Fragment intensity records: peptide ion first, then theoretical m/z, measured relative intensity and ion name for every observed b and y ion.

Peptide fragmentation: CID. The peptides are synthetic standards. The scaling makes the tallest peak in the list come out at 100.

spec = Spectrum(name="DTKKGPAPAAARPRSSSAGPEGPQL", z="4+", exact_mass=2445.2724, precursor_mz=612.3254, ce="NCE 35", peaks={
    678.356: (100, "b21+++"),
    583.639: (27, "y18+++"),
    583.983: (27, "b18+++"),
    729.714: (19, "b23+++"),
    640.330: (7, "y6"),
    357.213: (7, "y3"),
    414.235: (6, "y4"),
    551.289: (5, "y17+++"),
    744.073: (5, "y23+++"),
    875.471: (4, "b18++"),
    874.956: (4, "y18++"),
    701.375: (3, "y22+++"),
    635.341: (3, "b20+++"),
    543.277: (2, "y5"),
    473.272: (2, "b4"),
    473.272: (2, "b14+++"),
    866.473: (2, "b9"),
    826.429: (2, "y17++"),
    790.911: (1, "y16++"),
    260.160: (1, "y2"),
    582.828: (1, "b12++"),
    398.222: (1, "b8++"),
    560.304: (1, "b17+++"),
    530.293: (1, "b5"),
    349.695: (1, "b7++"),
    1017.030: (1, "b21++"),
    345.177: (1, "b3"),
    1045.541: (1, "b22++"),
    987.511: (1, "y21++"),
    768.389: (1, "y8"),
    504.777: (1, "b11++"),
    755.392: (1, "y15++"),
    217.082: (1, "b2"),
    903.982: (1, "b19++"),
    531.294: (1, "b16+++"),
    658.677: (1, "y21+++"),
    796.437: (1, "b16++"),
    795.436: (1, "b8"),
    469.259: (1, "b10++"),
    527.609: (1, "y16+++"),
    480.251: (1, "y14+++"),
    641.823: (1, "y13++"),
    910.474: (1, "y19++"),
    433.740: (1, "b9++"),
    314.177: (1, "b6++"),
    1051.559: (1, "y22++"),
    937.510: (1, "b10"),
    639.669: (1, "y20+++"),
    719.873: (1, "y14++"),
    839.953: (1, "b17++"),
    421.239: (1, "b13+++"),
    631.354: (1, "b13++"),
    942.453: (1, "y10"),
    237.140: (1, "b4++"),
    709.405: (1, "b14++"),
    952.508: (1, "b20++"),
    855.421: (1, "y9"),
    627.346: (1, "b6"),
    173.092: (1, "b3++"),
    1282.639: (1, "y13"),
    1008.547: (1, "b11")
})

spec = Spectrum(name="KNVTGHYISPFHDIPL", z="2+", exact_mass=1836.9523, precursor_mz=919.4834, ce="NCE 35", peaks={
    805.410: (100, "b14++"),
    748.868: (29, "b13++"),
    748.880: (29, "y13++"),
    853.936: (8, "b15++"),
    855.436: (7, "y15++"),
    1609.812: (4, "b14"),
    691.354: (4, "b12++"),
    1000.521: (4, "b9"),
    741.393: (3, "y6"),
    838.446: (3, "y7"),
    1496.728: (3, "b13"),
    1496.753: (3, "y13"),
    1201.625: (2, "y10"),
    637.342: (2, "b6"),
    1244.642: (1, "b11"),
    800.405: (1, "b7"),
    1595.822: (1, "y14"),
    698.356: (1, "y12++"),
    798.414: (1, "y14++"),
    913.489: (1, "b8"),
    1038.562: (1, "y9"),
    342.214: (1, "b3"),
    342.239: (1, "y3"),
    594.325: (1, "y5"),
    500.283: (1, "b5"),
    1338.684: (1, "y11"),
    1381.701: (1, "b12"),
    1395.706: (1, "y12"),
    443.261: (1, "b4"),
    601.316: (1, "y10++"),
    669.846: (1, "y11++"),
    457.248: (1, "b8++"),
    457.266: (1, "y4"),
    1097.574: (1, "b10"),
    925.478: (1, "y8"),
    549.291: (1, "b10++"),
    463.243: (1, "y8++"),
    1706.865: (1, "b15"),
    1709.865: (1, "y15")
})

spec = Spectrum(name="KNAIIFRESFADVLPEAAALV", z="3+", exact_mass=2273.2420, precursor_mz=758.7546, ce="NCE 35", peaks={
    1022.547: (100, "b19++"),
    802.943: (17, "b14++"),
    987.028: (14, "b18++"),
    1079.089: (11, "b20++"),
    951.510: (5, "b17++"),
    670.377: (4, "y7"),
    746.401: (4, "b13++"),
    915.991: (3, "b16++"),
    783.461: (1, "y8"),
    231.170: (1, "y2"),
    687.419: (1, "b6"),
    972.562: (1, "b8"),
    639.354: (1, "b11++"),
    573.324: (1, "y6"),
    851.470: (1, "b15++"),
    794.422: (1, "y15++"),
    486.785: (1, "b8++"),
    1073.581: (1, "y20++"),
    882.529: (1, "y9"),
    302.207: (1, "y3"),
    373.245: (1, "y4"),
    444.282: (1, "y5"),
    540.350: (1, "b5"),
    924.499: (1, "y17++"),
    1059.595: (1, "b9"),
    1016.559: (1, "y19++"),
    997.556: (1, "y10"),
    1068.594: (1, "y11"),
    843.520: (1, "b7"),
    530.301: (1, "b9++"),
    243.145: (1, "b2"),
    314.182: (1, "b3"),
    981.041: (1, "y18++"),
    422.264: (1, "b7++"),
    1302.694: (1, "y13"),
    427.266: (1, "b4"),
    344.213: (1, "b6++"),
    1215.662: (1, "y12"),
    1277.700: (1, "b11"),
    1392.727: (1, "b12"),
    1604.880: (1, "b14"),
    214.137: (1, "b4++")
})

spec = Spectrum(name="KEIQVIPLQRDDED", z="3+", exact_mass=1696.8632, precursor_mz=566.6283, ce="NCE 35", peaks={
    494.223: (100, "y8++"),
    987.438: (78, "y8"),
    598.356: (76, "b5"),
    782.920: (70, "b13++"),
    711.440: (66, "b6"),
    356.224: (54, "b6++"),
    499.287: (13, "b4"),
    777.301: (11, "y6"),
    603.372: (11, "b10++"),
    404.750: (10, "b7++"),
    718.399: (9, "b12++"),
    550.765: (7, "y9++"),
    525.321: (7, "b9++"),
    461.292: (6, "b8++"),
    649.242: (6, "y5"),
    600.299: (6, "y10++"),
    299.682: (4, "b5++"),
    493.141: (4, "y4"),
    660.885: (4, "b11++"),
    890.385: (3, "y7"),
    785.391: (3, "y13++"),
    263.087: (2, "y2"),
    389.154: (2, "y6++"),
    664.328: (2, "y11++"),
    371.229: (1, "b3"),
    921.577: (1, "b8"),
    1100.522: (1, "y9"),
    720.870: (1, "y12++"),
    258.145: (1, "b2"),
    378.114: (1, "y3"),
    325.125: (1, "y5++"),
    808.493: (1, "b7"),
    186.118: (1, "b3++"),
    250.147: (1, "b4++")
})

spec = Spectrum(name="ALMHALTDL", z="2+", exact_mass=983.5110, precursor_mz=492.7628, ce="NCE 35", peaks={
    427.215: (100, "b8++"),
    637.349: (88, "b6"),
    853.424: (78, "b8"),
    738.397: (68, "b7"),
    348.177: (42, "y3"),
    247.129: (41, "y2"),
    800.397: (24, "y7"),
    461.261: (12, "y4"),
    669.357: (12, "y6"),
    185.128: (9, "b2"),
    453.228: (6, "b4"),
    524.265: (6, "b5"),
    457.244: (6, "y8++"),
    532.298: (4, "y5"),
    369.702: (3, "b7++"),
    316.169: (2, "b3"),
    335.182: (1, "y6++"),
    319.178: (1, "b6++"),
    227.118: (1, "b4++"),
    913.481: (1, "y8")
})

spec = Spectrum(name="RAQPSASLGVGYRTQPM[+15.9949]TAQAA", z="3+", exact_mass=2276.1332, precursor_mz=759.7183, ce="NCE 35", peaks={
    786.916: (100, "b15++"),
    995.002: (36, "b19++"),
    705.324: (23, "y7"),
    705.346: (23, "y13++"),
    1059.031: (18, "b20++"),
    959.484: (10, "b18++"),
    908.960: (10, "b17++"),
    672.363: (9, "b13++"),
    722.886: (5, "b14++"),
    934.430: (2, "y9"),
    484.270: (2, "b10++"),
    289.151: (2, "y3"),
    833.382: (1, "y8"),
    594.312: (1, "b12++"),
    461.235: (1, "y5"),
    835.442: (1, "b16++"),
    512.780: (1, "b11++"),
    967.532: (1, "b10"),
    868.464: (1, "b9"),
    655.812: (1, "y12++"),
    360.188: (1, "y4"),
    1090.531: (1, "y10"),
    1061.023: (1, "y21++"),
    1024.553: (1, "b11"),
    434.735: (1, "b9++"),
    1310.616: (1, "y12"),
    869.433: (1, "y17++"),
    1094.550: (1, "b21++"),
    961.475: (1, "y19++"),
    627.301: (1, "y11++"),
    1025.505: (1, "y20++"),
    790.398: (1, "y15++"),
    811.442: (1, "b8"),
    356.204: (1, "b3"),
    611.326: (1, "b6"),
    1253.594: (1, "y11"),
    608.271: (1, "y6"),
    698.358: (1, "b7"),
    1187.617: (1, "b12"),
    540.289: (1, "b5"),
    406.225: (1, "b8++"),
    912.949: (1, "y18++"),
    349.683: (1, "b7++"),
    453.257: (1, "b4"),
    227.132: (1, "b4++"),
    1409.684: (1, "y13"),
    228.146: (1, "b2"),
    1466.706: (1, "y14"),
    1343.718: (1, "b13")
})

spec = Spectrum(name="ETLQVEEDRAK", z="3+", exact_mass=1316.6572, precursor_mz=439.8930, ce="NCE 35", peaks={
    423.719: (100, "y7++"),
    374.185: (50, "y6++"),
    374.251: (50, "y3"),
    487.749: (28, "y8++"),
    544.291: (8, "y9++"),
    309.664: (6, "y5++"),
    245.143: (1, "y4++"),
    344.182: (1, "b3"),
    187.629: (1, "y3++"),
    594.815: (1, "y10++"),
    586.283: (1, "b10++"),
    231.098: (1, "b2"),
    218.150: (1, "y2"),
    147.113: (1, "y1"),
    472.240: (1, "b4"),
    618.321: (1, "y5"),
    571.309: (1, "b5"),
    700.351: (1, "b6"),
    747.363: (1, "y6"),
    944.421: (1, "b8"),
    846.432: (1, "y7")
})

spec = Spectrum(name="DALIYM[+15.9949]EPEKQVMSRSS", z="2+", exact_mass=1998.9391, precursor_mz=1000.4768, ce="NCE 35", peaks={
    1148.573: (100, "y10"),
    942.963: (83, "y16++"),
    947.956: (75, "b16++"),
    794.361: (67, "y13++"),
    794.383: (67, "y7"),
    850.903: (51, "y14++"),
    907.445: (50, "y15++"),
    1277.615: (35, "y11"),
    712.829: (30, "y12++"),
    666.324: (27, "y6"),
    922.477: (25, "y8"),
    1587.714: (23, "y13"),
    567.255: (22, "y5"),
    904.440: (20, "b15++"),
    1424.651: (16, "y12"),
    852.381: (13, "b7"),
    1433.698: (12, "b12"),
    436.215: (11, "y4"),
    413.239: (11, "b4"),
    949.434: (8, "b8"),
    576.303: (7, "b5"),
    723.338: (7, "b6"),
    300.155: (7, "b3"),
    1334.630: (6, "b11"),
    1564.739: (6, "b13"),
    1206.571: (5, "b10"),
    717.353: (5, "b12++"),
    1051.520: (4, "y9"),
    574.790: (4, "y10++"),
    349.183: (4, "y3"),
    639.311: (3, "y11++"),
    1700.798: (3, "y14"),
    1078.476: (3, "b9"),
    526.264: (2, "y9++"),
    826.389: (2, "b14++"),
    1651.771: (1, "b14")
})

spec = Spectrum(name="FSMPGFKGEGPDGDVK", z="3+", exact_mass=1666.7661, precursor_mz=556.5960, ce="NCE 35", peaks={
    651.820: (100, "y13++"),
    717.340: (24, "y14++"),
    711.803: (9, "b14++"),
    760.856: (8, "y15++"),
    761.338: (8, "b15++"),
    246.181: (5, "y2"),
    235.108: (3, "b2"),
    603.293: (3, "y12++"),
    366.148: (1, "b3"),
    687.331: (1, "y7"),
    519.739: (1, "b10++"),
    520.222: (1, "b5"),
    418.230: (1, "y4"),
    501.249: (1, "y10++"),
    344.169: (1, "y7++"),
    574.783: (1, "y11++"),
    630.309: (1, "y6"),
    491.229: (1, "b9++"),
    873.395: (1, "y9"),
    315.658: (1, "y6++"),
    625.779: (1, "b12++"),
    667.291: (1, "b6"),
    463.201: (1, "b4"),
    981.450: (1, "b9"),
    533.257: (1, "y5"),
    408.690: (1, "y8++"),
    1038.471: (1, "b10"),
    852.407: (1, "b8"),
    795.386: (1, "b7"),
    816.373: (1, "y8"),
    1001.490: (1, "y10"),
    181.108: (1, "y3++"),
    361.208: (1, "y3"),
    398.197: (1, "b7++"),
    267.132: (1, "y5++"),
    209.618: (1, "y4++"),
    1205.580: (1, "y12"),
    568.266: (1, "b11++")
})

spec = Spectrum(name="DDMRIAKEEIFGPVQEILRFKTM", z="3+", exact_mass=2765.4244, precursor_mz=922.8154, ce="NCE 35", peaks={
    839.971: (100, "y14++"),
    865.433: (83, "b15++"),
    904.492: (28, "y15++"),
    1194.623: (24, "b20++"),
    682.370: (21, "y5"),
    702.324: (19, "b6"),
    795.455: (18, "y6"),
    1037.581: (18, "y8"),
    1258.670: (17, "b21++"),
    783.429: (16, "y13++"),
    709.895: (15, "y12++"),
    986.496: (15, "b17++"),
    1418.782: (15, "y12"),
    1361.761: (14, "y11"),
    908.539: (14, "y7"),
    1165.640: (14, "y9"),
    1201.588: (11, "b10"),
    681.384: (11, "y11++"),
    830.419: (10, "b7"),
    544.756: (10, "b9++"),
    1565.851: (10, "y13"),
    1405.678: (9, "b12"),
    1348.657: (9, "b11"),
    1088.504: (9, "b9"),
    703.343: (9, "b12++"),
    1121.089: (8, "b19++"),
    518.203: (7, "b4"),
    801.403: (7, "b14++"),
    1068.580: (6, "y18++"),
    631.287: (5, "b5"),
    601.298: (5, "b10++"),
    959.461: (5, "b8"),
    1125.122: (5, "y19++"),
    526.269: (4, "y4"),
    480.234: (4, "b8++"),
    1264.708: (3, "y10"),
    751.869: (3, "b13++"),
    969.014: (3, "y16++"),
    519.294: (3, "y8++"),
    1033.061: (3, "y17++"),
    929.954: (3, "b16++"),
    379.201: (2, "y3"),
    1309.194: (2, "b22++"),
    583.324: (2, "y9++"),
    1268.693: (1, "y21++"),
    362.102: (1, "b3"),
    1678.935: (1, "y14"),
    398.231: (1, "y6++"),
    1601.799: (1, "b14"),
    1502.731: (1, "b13"),
    316.147: (1, "b5++"),
    1858.900: (1, "b16"),
    1807.978: (1, "y15")
})

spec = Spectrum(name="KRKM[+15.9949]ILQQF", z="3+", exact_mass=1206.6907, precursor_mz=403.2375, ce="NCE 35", peaks={
    521.813: (100, "b8++"),
    457.784: (41, "b7++"),
    166.086: (14, "y1"),
    393.755: (14, "b6++"),
    540.305: (3, "y8++"),
    294.145: (3, "y2"),
    337.213: (2, "b5++"),
    422.203: (1, "y3"),
    280.671: (1, "b4++"),
    285.203: (1, "b2"),
    413.298: (1, "b3"),
    560.334: (1, "b4"),
    673.418: (1, "b5"),
    535.287: (1, "y4"),
    462.255: (1, "y7++"),
    207.153: (1, "b3++"),
    914.560: (1, "b7"),
    786.502: (1, "b6"),
    143.105: (1, "b2++")
})